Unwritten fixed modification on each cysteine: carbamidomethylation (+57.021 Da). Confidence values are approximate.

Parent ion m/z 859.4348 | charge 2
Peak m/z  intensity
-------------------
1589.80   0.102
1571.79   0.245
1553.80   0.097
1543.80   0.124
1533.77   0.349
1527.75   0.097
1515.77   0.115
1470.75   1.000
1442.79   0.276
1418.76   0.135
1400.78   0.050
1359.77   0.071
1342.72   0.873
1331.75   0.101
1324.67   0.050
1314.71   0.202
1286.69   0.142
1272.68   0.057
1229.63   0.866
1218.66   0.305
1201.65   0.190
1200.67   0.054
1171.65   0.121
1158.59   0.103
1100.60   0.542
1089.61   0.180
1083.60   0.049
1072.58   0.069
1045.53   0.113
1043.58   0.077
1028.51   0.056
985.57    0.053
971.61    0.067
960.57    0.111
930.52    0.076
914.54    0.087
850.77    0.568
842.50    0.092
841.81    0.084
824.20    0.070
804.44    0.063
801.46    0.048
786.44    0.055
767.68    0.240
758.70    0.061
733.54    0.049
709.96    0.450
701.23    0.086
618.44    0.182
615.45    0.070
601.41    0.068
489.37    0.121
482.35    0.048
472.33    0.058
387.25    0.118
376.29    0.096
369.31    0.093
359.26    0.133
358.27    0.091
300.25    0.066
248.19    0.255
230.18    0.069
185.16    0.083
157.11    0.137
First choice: AIDSIEERADELQTK
Estimated confidence: 99%
Next best: none
Modifications: none | Formula: C71H120N20O29 | Error: +1.2 ppm | Matched intensity: 85% | Bond coverage: 14 of 14 | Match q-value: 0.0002 | Measured neutral mass: 1716.855 Da
Peak identities: 248.19 is y2, 376.29 is y3, 489.37 is y4, 618.44 is y5, 733.54 is y6, 804.44 is y7, 960.57 is y8, 1089.61 is y9, 1218.66 is y10, 1331.75 is y11, 1418.76 is y12, 709.96 is y12++, 1533.77 is y13, 767.68 is y13++, 824.20 is y14++, 185.16 is b2, 300.25 is b3, 387.25 is b4, 914.54 is b8, 985.57 is b9, 1100.60 is b10, 1229.63 is b11, 615.45 is b11++, 1342.72 is b12, 1470.75 is b13, 1571.79 is b14, 230.18 is y2-H2O, 358.27 is y3-H2O, 786.44 is y7-H2O, 1200.67 is y10-H2O, 1400.78 is y12-H2O, 1515.77 is y13-H2O, 369.31 is b4-H2O, 482.35 is b5-H2O, 1083.60 is b10-NH3, 1324.67 is b12-H2O, 1553.80 is b14-H2O, 157.11 is a2, 1442.79 is a13, 1543.80 is a14, 359.26 is a4 or y3-NH3, 1201.65 is y10-NH3 or a11, 1314.71 is y11-NH3 or a12, 850.77 is precursor-H2O++

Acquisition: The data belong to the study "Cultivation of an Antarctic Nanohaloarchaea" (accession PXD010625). Sample details: run type: fraction series; organism: Candidatus Nanohaloarchaeum antarcticus with Halorubrum lacusprofundi (enrichment co-culture); material: cells (whole cell protein extract); extract: SDS-PAGE gel slice, in-gel trypsin digest; fraction: gel slice below 52 kDa. Protease used: trypsin. Measured on Orbitrap Fusion Lumos. Fragment tolerance: 0.5 m/z.